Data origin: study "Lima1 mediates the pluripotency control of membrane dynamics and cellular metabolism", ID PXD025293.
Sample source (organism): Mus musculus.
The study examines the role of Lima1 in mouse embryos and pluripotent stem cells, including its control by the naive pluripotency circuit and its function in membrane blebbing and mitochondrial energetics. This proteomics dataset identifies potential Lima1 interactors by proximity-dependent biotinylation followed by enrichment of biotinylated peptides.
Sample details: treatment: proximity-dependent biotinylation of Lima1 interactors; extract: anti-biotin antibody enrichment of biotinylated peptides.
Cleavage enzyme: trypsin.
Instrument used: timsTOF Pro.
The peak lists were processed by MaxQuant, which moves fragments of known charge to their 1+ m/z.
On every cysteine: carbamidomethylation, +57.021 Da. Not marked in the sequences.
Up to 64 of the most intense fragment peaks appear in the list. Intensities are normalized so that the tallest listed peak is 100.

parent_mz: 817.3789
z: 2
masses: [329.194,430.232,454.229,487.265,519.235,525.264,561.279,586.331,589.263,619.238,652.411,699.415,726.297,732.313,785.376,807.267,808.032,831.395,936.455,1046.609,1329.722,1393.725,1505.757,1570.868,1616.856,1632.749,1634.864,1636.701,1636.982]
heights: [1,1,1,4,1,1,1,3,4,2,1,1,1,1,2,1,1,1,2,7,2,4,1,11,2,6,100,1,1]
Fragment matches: {"y4": 430.232, "y7 +TYH": 831.395, "b5": 619.238, "b6 +L": 732.313, "p-CH4SO²⁺": 785.376}
Putative IDs:
#1 DEM(ox)NILATYHPADK (0.80)
#2 something else (0.20)
Precursor neutral mass: 1632.743 Da